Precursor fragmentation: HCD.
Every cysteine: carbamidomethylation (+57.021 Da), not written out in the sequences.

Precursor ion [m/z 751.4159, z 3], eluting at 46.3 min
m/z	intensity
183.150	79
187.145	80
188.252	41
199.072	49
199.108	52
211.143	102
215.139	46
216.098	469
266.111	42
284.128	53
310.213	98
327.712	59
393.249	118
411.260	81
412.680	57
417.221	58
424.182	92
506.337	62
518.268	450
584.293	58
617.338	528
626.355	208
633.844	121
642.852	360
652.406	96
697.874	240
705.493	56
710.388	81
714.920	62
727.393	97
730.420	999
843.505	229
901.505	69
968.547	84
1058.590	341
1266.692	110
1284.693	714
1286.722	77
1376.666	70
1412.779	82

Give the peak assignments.
417.221 = y3; 518.268 = y4; 617.338 = y5; 730.420 = y6; 843.505 = y7; 1058.590 = y10; 1284.693 = y12; 642.852 = y12^2; 216.098 = b2; 626.355 = b6; 727.393 = b7; 968.547 = b9; 1266.692 = y12-H2O; 633.844 = y12-H2O^2; 697.874 = y13-H2O^2; 199.072 = b2-NH3; 183.150 = internal PL-CO; 187.145 = internal TI-CO; 199.108 = internal TP; 211.143 = internal PL; 215.139 = internal TI; 310.213 = internal PLV; 411.260 = internal TPLV; 652.406 = internal PLVTIQ

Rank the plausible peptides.
NTTPLVTIQPEGGTIIVTQNR
P(correct): 0.99
Other contenders: none close

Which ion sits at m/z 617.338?
The ion at m/z 617.338 is y5, corresponding to the last 5 residues (VTQNR), charge 1+.